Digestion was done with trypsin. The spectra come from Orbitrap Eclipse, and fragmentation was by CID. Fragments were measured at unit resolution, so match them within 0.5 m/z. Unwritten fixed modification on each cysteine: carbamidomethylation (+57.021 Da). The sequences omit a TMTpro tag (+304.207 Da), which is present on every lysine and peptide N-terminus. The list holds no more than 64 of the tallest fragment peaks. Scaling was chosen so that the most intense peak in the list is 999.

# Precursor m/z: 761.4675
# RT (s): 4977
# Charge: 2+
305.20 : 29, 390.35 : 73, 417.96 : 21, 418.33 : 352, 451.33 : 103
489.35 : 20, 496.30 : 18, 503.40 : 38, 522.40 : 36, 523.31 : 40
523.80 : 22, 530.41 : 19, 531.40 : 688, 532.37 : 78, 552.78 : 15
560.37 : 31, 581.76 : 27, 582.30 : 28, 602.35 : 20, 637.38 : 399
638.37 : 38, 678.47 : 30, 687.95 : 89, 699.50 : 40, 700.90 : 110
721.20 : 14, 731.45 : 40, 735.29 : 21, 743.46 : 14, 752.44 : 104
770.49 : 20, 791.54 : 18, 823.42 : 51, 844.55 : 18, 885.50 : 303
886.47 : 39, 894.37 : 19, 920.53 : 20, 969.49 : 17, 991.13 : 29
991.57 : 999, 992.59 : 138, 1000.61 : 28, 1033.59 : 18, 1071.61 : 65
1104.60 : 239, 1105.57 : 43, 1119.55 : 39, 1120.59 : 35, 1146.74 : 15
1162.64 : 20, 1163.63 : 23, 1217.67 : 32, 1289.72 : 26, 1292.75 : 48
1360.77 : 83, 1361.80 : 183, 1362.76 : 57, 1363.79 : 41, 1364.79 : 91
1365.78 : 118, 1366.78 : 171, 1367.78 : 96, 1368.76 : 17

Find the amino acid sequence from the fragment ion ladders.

At charge 2+, a precursor m/z of 761.4675 gives a neutral mass of 1520.920 Da.

The y ladder begins at 19.018 (water plus a proton) and is read from the C-terminus:
y1 451.33: +432.31 = K(+304.21)
y2 637.38: +186.05 = W
y3 752.44: +115.06 = D
y4 823.42: +70.98 = A
y6 991.57: +168.15 = a gap that may be A + P (this step gives no order)
y7 1104.60: +113.03 = L/I
The whole peptide (MH+) lies 417.33 above the last y ion, matching L/I with the terminal +304.21

Series: b; read from: N-terminus; start: a proton (1.007):
b1 418.33: +417.32 = L/I with the terminal +304.21
b2 531.40: +113.07 = L/I
b4 699.50: +168.10 = a gap that may be A + P (this step gives no order)
b5 770.49: +70.99 = A
b6 885.50: +115.01 = D
b7 1071.61: +186.11 = W
From the final b ion to the whole peptide (MH+ minus water): 432.31 = K(+304.21)

That gives LL[168.10 Da]ADWK; these steps do not settle the rest. Read L as L or I.

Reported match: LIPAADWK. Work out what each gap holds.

Gap 168.10 -> PA (168.090)
Total: 1520.921 Da calculated, 1520.920 Da from the precursor.

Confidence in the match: almost certain, 99%
Interpreted peaks: 390.35 is a1; 418.33 is b1; 451.33 is y1; 503.40 is a2; 531.40 is b2; 532.37 is b2 iso1; 637.38 is y2; 638.37 is y2 iso1; 699.50 is b4; 752.44 is y3; 770.49 is b5; 823.42 is y4; 885.50 is b6; 886.47 is b6 iso1; 991.57 is y6; 992.59 is y6 iso1; 1071.61 is b7; 1104.60 is y7; 1105.57 is y7 iso1